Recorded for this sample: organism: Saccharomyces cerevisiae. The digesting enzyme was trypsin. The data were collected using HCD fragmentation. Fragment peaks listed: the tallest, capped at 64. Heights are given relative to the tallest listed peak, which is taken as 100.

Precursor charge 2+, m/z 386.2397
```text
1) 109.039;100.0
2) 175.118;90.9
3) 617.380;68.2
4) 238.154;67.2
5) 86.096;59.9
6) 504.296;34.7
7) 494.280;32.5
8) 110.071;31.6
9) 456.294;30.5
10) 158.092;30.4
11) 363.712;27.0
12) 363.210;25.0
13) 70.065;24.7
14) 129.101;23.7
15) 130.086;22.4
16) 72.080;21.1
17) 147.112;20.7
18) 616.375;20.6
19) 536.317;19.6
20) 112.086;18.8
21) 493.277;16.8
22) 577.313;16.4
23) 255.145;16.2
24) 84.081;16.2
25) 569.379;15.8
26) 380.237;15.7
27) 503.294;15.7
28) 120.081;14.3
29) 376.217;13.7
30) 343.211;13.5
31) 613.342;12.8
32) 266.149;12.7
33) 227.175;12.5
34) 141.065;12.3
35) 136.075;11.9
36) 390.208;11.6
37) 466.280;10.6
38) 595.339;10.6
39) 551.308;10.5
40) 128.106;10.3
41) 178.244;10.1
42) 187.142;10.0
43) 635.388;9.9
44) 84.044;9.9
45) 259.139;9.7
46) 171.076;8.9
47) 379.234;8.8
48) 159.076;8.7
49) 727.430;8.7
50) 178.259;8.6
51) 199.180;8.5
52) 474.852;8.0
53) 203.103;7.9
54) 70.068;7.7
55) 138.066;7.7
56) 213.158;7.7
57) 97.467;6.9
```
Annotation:
175.118,y1+ +R
343.211,y3+ +AP
456.294,y4+ +L
569.379,y5+ +I
203.103,b2+ +TT
158.092,y1-NH3+
255.145,y2-NH3+
70.065,imm. P
86.096,imm. L/I
112.086,imm. R-NH3
Rank 1: TTILAPR, high
Mods: none; Precursor mass error: -0.2 ppm; Intensity explained: 26%; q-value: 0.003